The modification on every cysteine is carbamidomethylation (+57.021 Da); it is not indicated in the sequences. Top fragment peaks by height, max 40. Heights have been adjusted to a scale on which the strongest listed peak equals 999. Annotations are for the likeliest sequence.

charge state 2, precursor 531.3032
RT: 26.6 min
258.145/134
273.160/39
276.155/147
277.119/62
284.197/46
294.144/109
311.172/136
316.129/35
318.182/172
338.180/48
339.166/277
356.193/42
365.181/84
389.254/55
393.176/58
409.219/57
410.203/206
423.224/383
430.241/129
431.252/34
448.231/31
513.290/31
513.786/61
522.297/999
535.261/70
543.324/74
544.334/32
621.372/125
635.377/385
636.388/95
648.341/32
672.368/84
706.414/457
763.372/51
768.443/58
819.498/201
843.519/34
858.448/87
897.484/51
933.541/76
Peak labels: 258.15 is y2-H2O+; 276.16 is y2+; 277.12 is int FE; 284.20 is int ALV; 338.18 is b3-H2O+; 339.17 is b3-NH3+; 356.19 is b3+; 409.22 is b4-H2O+; 410.20 is b4-NH3+; 423.22 is y3+; 522.30 is y4+; 621.37 is b6-H2O+; 635.38 is y5+; 706.41 is y6+; 768.44 is b7-H2O+; 819.50 is y7+; 897.48 is b8-H2O+; 933.54 is y8+
Proposed sequence: QNLALVFEK
Confidence: 99%
PTMs: none
Monoisotopic mass: 1060.5917 Da
Mass error: +0.1 ppm
Cleavages seen: 7 of 8
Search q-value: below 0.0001
From protein: Aminopeptidase (MXAN_7158, Q1CWF2)
Species: Myxococcus xanthus
Measured neutral mass: 1060.592 Da
Stretches of unproven order: E8-K9

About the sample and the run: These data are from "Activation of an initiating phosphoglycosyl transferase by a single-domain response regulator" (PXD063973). The analysed material came from Myxococcus xanthus DK 1622. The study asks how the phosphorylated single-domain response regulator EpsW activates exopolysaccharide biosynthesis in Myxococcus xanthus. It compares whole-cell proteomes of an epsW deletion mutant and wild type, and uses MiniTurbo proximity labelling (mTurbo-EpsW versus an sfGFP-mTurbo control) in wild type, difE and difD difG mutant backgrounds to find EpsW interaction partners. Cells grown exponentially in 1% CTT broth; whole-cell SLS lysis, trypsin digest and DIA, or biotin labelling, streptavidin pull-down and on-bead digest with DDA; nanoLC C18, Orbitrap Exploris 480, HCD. Conditions of this sample: strain: DK1622 background; material: cells. enzyme=trypsin. The peptide ions were fragmented by HCD; the mass spectrometer was Orbitrap Exploris 480.